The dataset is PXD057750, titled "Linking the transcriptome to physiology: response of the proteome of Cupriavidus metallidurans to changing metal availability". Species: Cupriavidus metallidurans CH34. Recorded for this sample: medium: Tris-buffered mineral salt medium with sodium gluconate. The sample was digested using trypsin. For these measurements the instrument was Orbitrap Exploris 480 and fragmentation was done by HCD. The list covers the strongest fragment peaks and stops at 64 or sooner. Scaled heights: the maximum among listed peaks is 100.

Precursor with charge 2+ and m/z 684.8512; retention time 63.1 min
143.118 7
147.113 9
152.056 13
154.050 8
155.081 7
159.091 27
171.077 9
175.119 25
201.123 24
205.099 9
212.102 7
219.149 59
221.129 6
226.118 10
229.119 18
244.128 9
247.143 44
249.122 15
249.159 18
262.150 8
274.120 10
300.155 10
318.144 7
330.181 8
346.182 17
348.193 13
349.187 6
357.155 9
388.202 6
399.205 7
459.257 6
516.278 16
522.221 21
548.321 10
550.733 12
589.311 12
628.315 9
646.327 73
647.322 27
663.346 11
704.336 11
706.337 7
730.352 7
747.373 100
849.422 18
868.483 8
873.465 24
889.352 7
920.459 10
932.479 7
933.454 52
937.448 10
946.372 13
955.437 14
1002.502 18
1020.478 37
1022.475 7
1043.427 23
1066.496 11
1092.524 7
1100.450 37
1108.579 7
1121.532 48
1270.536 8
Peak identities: {"147.113": "y1 +K", "459.257": "y4 +PNT", "516.278": "y5 +G", "663.346": "y6 +F", "849.422": "y7 +W", "628.315": "y10++ +YDK", "1121.532": "b9", "249.159": "a2", "159.091": "immonium W"}
Interpretation: LYDKWFGPNTK, very strong, 98%
Protein match: Amino-acid-binding periplasmic abc transporter protein (Rmet_0690, Q1LQK0)
Protein positions: 256-266
Residues whose order the peaks leave open: Y2-K4, P8-N9
Probable second peptide in the scan: VFTSWTGGGAAASR (2+), giving y1 175.119, b2 247.143, y2 262.150, b3 348.193, y8 646.327, y9 747.373, y10 933.454